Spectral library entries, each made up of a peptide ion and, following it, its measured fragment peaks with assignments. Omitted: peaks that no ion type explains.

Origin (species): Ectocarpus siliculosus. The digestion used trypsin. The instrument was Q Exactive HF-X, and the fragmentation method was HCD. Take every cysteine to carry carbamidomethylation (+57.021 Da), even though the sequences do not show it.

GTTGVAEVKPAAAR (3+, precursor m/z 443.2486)
[102.06:11] <imm. E>
[131.08:59] <a2>
[141.07:11] <b2-H2O>
[159.08:44] <b2>
[175.12:34] <y1>
[228.13:30] <int(GVA)>
[240.14:6] <int(PAA)>
[242.11:8] <b3-H2O>
[243.15:24] <y5 2+>
[258.14:14] <int(TGV)>
[300.16:6] <int(VAE)>
[307.19:6] <y6 2+>
[388.23:10] <y4>
[437.25:7] <p-H2O 3+>
[456.77:34] <y9 2+>
[485.28:100] <y5>
[506.30:10] <y10 2+>
[534.81:31] <y11 2+>
[585.34:25] <y12 2+>
[613.38:19] <y6>
[712.45:16] <y7>
[841.49:11] <y8>
[912.53:12] <y9>
Certainty: secure

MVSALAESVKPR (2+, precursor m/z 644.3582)
[102.06:7] <imm. E>
[104.05:21] <imm. M>
[131.08:9] <int(SA-CO)>
[159.08:11] <int(SA)>
[175.12:23] <y1>
[203.12:100] <a2>
[226.16:22] <int(KP)>
[231.12:46] <b2>
[300.14:10] <b3-H2O>
[318.15:18] <b3>
[371.18:21] <b4-H2O>
[389.18:12] <b4>
[400.27:9] <y3>
[450.27:7] <y8 2+>
[529.30:27] <y10 2+>
[578.84:8] <y11 2+>
[586.37:22] <y5>
[715.41:31] <y6>
[786.45:64] <y7>
[899.53:28] <y8>
[970.57:13] <y9>
[1057.60:65] <y10>
Certainty: secure

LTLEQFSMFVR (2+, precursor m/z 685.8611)
[102.06:42] <imm. E>
[120.08:100] <imm. F>
[175.12:20] <y1>
[187.14:26] <a2>
[197.13:49] <b2-H2O>
[215.14:27] <b2>
[310.21:29] <b3-H2O>
[639.33:16] <y5>
[786.40:25] <y6>
[914.46:33] <y7>
[1043.50:25] <y8>
[1156.58:13] <y9>
Certainty: secure

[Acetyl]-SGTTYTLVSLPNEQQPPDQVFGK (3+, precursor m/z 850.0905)
[201.12:5] <int(SL)>
[204.13:12] <y2>
[212.10:11] <int(PN)>
[215.14:6] <int(TL)>
[244.09:5] <int(NE)>
[270.11:10] <b3-H2O>
[288.12:7] <b3>
[341.14:13] <int(PNE)>
[351.20:12] <y3>
[371.16:37] <b4-H2O>
[389.17:9] <b4>
[444.23:17] <y8 2+>
[469.20:15] <int(PNEQ)>
[534.22:15] <b5-H2O>
[537.26:8] <int(PPDQV)>
[552.22:5] <b5>
[578.33:6] <y5>
[597.26:21] <int(PNEQQ)>
[635.27:25] <b6-H2O>
[653.27:12] <b6>
[684.33:5] <int(PPDQVF)>
[742.36:20] <y13 2+>
[748.35:24] <b7-H2O>
[766.36:5] <b7>
[790.40:13] <y7>
[798.90:6] <y14 2+>
[847.42:5] <b8-H2O>
[865.43:5] <b8>
[869.45:6] <y8-H2O>
[887.46:100] <y8>
[998.49:12] <y9-NH3>
[1015.52:6] <y9>
[1126.56:8] <y10-NH3>
[1483.71:15] <y13>
Certainty: secure

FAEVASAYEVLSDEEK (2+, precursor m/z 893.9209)
[129.10:18] <y1-H2O>
[130.09:7] <y1-NH3>
[136.08:22] <imm. Y>
[143.12:6] <int(VA-CO)>
[147.11:13] <y1>
[171.11:7] <int(VA)>
[183.11:12] <int(LS-H2O)>
[185.17:13] <int(VL-CO)>
[191.12:52] <a2>
[201.09:18] <int(AE)>
[201.12:18] <int(LS)>
[213.16:18] <int(VL)>
[219.11:100] <b2>
[229.12:19] <int(EV)>
[258.14:8] <y2-H2O>
[276.16:8] <y2>
[300.16:25] <int(AEV)>
[320.16:7] <a3>
[348.16:98] <b3>
[371.19:12] <int(AEVA)>
[387.19:10] <y3-H2O>
[405.20:9] <y3>
[419.23:8] <a4>
[429.21:6] <b4-H2O>
[447.22:18] <b4>
[518.27:10] <b5>
[520.22:15] <y4>
[587.28:9] <b6-H2O>
[607.26:47] <y5>
[720.34:40] <y6>
[819.41:22] <y7>
[948.45:21] <y8>
[1111.52:44] <y9>
[1182.56:24] <y10>
[1269.58:51] <y11>
[1322.61:7] <y12-H2O>
[1340.62:56] <y12>
[1439.69:15] <y13>
[1568.75:7] <y14>
Certainty: secure